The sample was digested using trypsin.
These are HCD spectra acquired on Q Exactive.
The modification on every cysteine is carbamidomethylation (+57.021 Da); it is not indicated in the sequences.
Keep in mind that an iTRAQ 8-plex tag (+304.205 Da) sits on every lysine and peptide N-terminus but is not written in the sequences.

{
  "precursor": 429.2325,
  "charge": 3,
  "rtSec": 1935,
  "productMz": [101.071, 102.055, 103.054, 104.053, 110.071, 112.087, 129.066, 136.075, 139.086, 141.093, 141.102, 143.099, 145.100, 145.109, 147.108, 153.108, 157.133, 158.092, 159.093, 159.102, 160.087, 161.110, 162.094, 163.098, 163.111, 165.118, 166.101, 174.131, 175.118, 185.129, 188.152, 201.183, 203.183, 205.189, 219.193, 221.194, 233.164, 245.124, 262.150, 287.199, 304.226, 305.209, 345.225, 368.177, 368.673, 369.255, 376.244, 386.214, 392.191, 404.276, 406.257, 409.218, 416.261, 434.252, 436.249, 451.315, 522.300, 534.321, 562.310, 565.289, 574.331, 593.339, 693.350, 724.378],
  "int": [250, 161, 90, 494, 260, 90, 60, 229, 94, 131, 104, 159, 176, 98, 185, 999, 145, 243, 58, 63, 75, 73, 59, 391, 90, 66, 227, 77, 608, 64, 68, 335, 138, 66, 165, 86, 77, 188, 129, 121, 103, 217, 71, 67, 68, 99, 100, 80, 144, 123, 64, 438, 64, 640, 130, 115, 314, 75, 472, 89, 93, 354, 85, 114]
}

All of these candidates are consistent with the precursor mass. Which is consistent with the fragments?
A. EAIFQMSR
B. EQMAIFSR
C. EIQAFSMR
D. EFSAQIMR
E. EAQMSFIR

B, i.e. EQMAIFSR. Matched b and y ions per candidate: 3 for A, 9 for B, 2 for C, 2 for D and 3 for E.

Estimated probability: 99%
Peak identities:
b(1): 434.252
y(1): 175.118
immonium M: 104.053
b(2): 562.310
y(3): 409.218
y(5): 593.339
y(4): 522.300
immonium Q: 101.071
y(1)-NH3: 158.092
tag ion: 305.209
y(2)-NH3: 245.124
immonium E: 102.055
y(3)-NH3: 392.191
y(2): 262.150
y(6): 724.378
immonium R-NH3: 112.087
b(3): 693.350
a(2): 534.321
a(1): 406.257